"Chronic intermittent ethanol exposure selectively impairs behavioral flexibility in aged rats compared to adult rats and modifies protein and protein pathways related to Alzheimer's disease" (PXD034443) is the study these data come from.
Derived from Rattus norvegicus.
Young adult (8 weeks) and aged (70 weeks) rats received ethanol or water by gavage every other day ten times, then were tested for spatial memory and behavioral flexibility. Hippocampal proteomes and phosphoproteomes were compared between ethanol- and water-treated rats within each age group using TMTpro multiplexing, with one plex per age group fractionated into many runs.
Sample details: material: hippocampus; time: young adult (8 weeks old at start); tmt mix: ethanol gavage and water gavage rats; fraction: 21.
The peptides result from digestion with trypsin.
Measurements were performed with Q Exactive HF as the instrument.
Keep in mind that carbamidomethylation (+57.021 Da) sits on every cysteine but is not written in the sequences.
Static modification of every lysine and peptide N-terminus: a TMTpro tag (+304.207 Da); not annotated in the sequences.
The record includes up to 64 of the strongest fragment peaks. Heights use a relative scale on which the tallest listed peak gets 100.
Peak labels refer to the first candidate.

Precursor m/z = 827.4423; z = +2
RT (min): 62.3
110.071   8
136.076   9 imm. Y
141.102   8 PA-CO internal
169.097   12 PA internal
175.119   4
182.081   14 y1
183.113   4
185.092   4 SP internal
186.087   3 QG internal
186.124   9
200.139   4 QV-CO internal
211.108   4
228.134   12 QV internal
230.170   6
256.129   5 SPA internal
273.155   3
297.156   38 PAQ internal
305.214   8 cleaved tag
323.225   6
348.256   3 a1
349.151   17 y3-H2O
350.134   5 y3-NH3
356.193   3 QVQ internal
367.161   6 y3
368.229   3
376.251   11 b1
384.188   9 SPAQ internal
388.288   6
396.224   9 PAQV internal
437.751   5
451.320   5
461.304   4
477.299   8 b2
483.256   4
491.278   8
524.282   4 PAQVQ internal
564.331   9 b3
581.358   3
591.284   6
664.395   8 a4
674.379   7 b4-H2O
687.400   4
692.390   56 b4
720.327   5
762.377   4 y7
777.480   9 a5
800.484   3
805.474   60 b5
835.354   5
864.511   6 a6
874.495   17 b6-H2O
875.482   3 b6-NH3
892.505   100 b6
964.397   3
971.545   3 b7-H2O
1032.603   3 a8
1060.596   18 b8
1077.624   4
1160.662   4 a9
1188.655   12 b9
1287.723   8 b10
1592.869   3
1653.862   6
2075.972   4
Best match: ATSQISPAQVQGY
How sure: 99%
Modified residues: only the fixed ones
Molecular formula: C66[13C]7H117N17[15N]2O24
Precursor error: +0.4 ppm
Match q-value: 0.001
Protein: Mitochondrial chaperone BCS1 (Bcs1l, A6JVV4)
Residues: 387-399
Taxon: Rattus norvegicus
Cleavage: one end was not made by the enzyme
Order not shown by the fragments: P7-A8, Q11-G12